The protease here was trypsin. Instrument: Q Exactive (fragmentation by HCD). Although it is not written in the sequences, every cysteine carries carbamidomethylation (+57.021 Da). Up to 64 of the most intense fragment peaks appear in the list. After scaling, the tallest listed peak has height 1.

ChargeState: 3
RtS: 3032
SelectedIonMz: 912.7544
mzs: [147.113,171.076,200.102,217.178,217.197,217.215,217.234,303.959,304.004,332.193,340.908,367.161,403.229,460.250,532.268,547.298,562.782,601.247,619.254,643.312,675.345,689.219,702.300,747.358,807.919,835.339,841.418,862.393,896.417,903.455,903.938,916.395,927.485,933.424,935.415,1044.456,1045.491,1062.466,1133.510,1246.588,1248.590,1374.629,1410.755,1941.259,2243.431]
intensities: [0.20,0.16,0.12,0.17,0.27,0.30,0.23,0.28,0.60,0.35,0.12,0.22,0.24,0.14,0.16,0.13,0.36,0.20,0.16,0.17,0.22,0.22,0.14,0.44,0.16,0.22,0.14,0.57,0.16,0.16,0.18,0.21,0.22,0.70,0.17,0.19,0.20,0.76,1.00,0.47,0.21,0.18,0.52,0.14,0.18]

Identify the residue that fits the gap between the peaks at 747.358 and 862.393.
They sit 115.035 apart, and that matches aspartate (D) (residue mass 115.027).

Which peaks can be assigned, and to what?
y1 147.113
y3 332.193
y4 403.229
y5 532.268
y7 747.358
y8 862.393
y9 933.424
y11 1133.510
y12 1246.588
y13 1374.629
b6 619.254
b8 835.339
b10 1062.466
y6-NH3 643.312
b2-H2O 171.076
b6-H2O 601.247
b7-H2O 702.300
b9-H2O 916.395
b10-H2O 1044.456
int QA 200.102

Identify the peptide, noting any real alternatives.
STEETATDVQTQAQLAEADSQEAGQK, 99%

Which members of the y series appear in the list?
y1, y3, y4, y5, y7, y8, y9, y11, y12 and y13.

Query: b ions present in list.
b6, b8 and b10.